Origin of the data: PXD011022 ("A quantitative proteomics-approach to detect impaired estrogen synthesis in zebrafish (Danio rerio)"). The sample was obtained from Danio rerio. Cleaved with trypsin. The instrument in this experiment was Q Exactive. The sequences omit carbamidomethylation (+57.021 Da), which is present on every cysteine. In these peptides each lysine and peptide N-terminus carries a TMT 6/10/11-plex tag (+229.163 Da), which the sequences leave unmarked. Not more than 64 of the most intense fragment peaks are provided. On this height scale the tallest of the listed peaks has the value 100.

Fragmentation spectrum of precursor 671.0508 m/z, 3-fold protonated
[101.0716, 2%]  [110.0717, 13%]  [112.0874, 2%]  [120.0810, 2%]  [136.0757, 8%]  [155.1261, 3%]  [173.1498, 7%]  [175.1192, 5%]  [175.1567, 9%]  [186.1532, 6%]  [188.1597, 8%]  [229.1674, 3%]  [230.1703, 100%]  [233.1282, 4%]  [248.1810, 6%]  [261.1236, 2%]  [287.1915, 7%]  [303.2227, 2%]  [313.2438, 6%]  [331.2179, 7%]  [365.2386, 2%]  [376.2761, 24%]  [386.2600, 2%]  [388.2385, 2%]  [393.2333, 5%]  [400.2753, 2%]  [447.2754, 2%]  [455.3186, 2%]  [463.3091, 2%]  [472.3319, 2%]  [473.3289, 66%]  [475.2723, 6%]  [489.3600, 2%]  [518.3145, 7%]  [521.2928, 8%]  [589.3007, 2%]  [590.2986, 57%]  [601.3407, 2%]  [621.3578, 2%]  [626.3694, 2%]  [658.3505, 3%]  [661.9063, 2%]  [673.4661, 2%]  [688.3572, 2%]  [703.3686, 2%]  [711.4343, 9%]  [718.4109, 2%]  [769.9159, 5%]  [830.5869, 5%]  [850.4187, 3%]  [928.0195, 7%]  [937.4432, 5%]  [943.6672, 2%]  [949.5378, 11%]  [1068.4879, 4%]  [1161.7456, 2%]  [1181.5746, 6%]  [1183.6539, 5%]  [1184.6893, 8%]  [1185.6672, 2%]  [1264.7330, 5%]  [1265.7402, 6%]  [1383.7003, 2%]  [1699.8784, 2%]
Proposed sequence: TGSDPYSMLKPK
Match confidence: very strong, 99%
Mods: only the fixed ones
Chemical formula: C82[13C]12H154N17[15N]3O25S
Monoisotopic mass: 2010.1428 Da
Precursor error: -6.1 ppm
Bonds covered: 10 of 11
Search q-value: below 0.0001
From protein: Cytochrome c oxidase subunit 5B, mitochondrial (cox5ba, Q6IQU9)
Position in protein: 54-65
Species: Danio rerio
Fragment matches:
136.0757 Y immonium
230.1703 cleaved tag
233.1282 internal PY-CO
261.1236 internal PY
303.2227 a1
331.2179 b1
376.2761 y1
388.2385 b2
447.2754 a3
455.3186 y2-H2O
473.3289 y2
475.2723 b3
590.2986 b4
711.4343 y8(2+)
769.9159 b10(2+)
830.5869 y3
850.4187 b6
937.4432 b7
943.6672 y4
949.5378 internal PYSMLK
1068.4879 b8
1161.7456 y6
1181.5746 b9